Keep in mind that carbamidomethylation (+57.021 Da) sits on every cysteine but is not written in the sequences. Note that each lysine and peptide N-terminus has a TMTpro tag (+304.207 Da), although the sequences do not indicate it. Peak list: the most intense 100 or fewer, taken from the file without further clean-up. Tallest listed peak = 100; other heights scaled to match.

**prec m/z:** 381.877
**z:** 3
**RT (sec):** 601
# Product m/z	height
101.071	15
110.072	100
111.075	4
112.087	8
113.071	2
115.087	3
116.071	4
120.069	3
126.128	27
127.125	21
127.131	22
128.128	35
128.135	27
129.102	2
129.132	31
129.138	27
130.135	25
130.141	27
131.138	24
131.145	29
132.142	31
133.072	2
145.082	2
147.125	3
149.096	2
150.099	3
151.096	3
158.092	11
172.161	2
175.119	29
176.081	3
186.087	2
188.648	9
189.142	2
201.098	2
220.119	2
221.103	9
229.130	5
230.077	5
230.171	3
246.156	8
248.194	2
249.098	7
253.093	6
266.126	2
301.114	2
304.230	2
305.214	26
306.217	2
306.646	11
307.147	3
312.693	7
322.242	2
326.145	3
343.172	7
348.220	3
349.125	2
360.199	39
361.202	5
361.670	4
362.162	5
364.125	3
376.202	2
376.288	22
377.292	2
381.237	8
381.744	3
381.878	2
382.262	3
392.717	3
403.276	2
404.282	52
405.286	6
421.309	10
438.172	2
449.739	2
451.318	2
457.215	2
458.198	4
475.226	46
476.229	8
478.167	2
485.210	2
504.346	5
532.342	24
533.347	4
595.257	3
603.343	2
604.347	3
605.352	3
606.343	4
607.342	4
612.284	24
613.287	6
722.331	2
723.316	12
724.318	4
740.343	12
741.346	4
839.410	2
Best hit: VQHDNAR (confidence 0.99)
Mods: only the fixed ones
Elemental formula: C41[13C]7H79N15[15N]2O15
Theoretical neutral mass: 1142.6117 Da
Explained intensity: 86%
Precursor neutral mass: 1142.609 Da
Annotation: Q immonium at 101.071, H immonium at 110.072, H immonium isotope at 111.075, R-NH3 immonium at 112.087, reporter ion at 126.128, reporter ion at 127.125, reporter ion at 127.131, reporter ion at 128.128, reporter ion at 128.135, reporter ion at 129.132, reporter ion at 129.138, reporter ion at 130.135, reporter ion at 130.141, reporter ion at 131.138, reporter ion at 131.145, reporter ion at 132.142, y1-NH3 at 158.092, y1 at 175.119, int. NA at 186.087, y2-NH3 at 229.130, int. DN at 230.077, y2 at 246.156, int. HD at 253.093, int. QH at 266.126, int. DNA at 301.114, tag ion at 305.214, tag ion isotope at 306.217, y5 2+ at 306.646, y5 2+ isotope at 307.147, y3-NH3 at 343.172, y3 at 360.199, y3 isotope at 361.202, y6-H2O 2+ at 361.670, y6-NH3 2+ at 362.162, precursor-NH3 3+ at 376.202, a1 at 376.288, a1 isotope at 377.292, precursor 3+ at 381.878, b4 2+ at 392.717, b1 at 404.282, b1 isotope at 405.286, int. HDNA at 438.172, b5 2+ at 449.739, y4-H2O at 457.215, y4-NH3 at 458.198, y4 at 475.226, y4 isotope at 476.229, a2 at 504.346, b2 at 532.342, b2 isotope at 533.347, y5-NH3 at 595.257, y5 at 612.284, y5 isotope at 613.287, y6-H2O at 722.331, y6-NH3 at 723.316, y6-NH3 isotope at 724.318, y6 at 740.343, y6 isotope at 741.346

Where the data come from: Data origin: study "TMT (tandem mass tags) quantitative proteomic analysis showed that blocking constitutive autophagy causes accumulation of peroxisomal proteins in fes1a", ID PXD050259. The specimen is from Arabidopsis thaliana. Conditions of this sample: material: seedlings; medium: MS solid medium. Enzymatic digestion was performed using trypsin. Mass spectrometer Q Exactive HF, fragmentation HCD.